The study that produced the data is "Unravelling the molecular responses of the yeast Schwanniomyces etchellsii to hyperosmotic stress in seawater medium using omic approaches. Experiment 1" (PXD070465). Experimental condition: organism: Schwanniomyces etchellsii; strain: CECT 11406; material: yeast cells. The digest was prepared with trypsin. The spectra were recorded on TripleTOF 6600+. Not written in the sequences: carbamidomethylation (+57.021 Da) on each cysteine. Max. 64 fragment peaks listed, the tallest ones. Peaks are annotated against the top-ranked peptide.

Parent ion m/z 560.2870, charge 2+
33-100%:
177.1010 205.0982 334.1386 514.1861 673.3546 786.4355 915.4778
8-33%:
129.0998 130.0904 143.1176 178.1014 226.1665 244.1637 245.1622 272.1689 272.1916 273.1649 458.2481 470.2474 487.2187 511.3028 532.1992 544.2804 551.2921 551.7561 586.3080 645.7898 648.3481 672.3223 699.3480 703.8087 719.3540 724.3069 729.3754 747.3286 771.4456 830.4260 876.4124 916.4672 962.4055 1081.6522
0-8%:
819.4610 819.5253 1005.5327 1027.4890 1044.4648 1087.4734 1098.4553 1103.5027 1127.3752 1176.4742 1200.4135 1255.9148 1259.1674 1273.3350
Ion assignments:
a2: 177.1010
b2: 205.0982
y2: 244.1637
b3: 334.1386
y8^2: 458.2481
precursor-18^2: 551.2921
y5: 586.3080
y6: 673.3546
y7: 786.4355
b8: 876.4124
y8: 915.4778
ID: GFELSENVPK 0.99
Modifications: none
Calculated monoisotopic mass: 1118.5608 Da
Mass error: -1.2 ppm
Backbone bonds with an ion: 5 of 9
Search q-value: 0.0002
Neutral mass: 1118.559 Da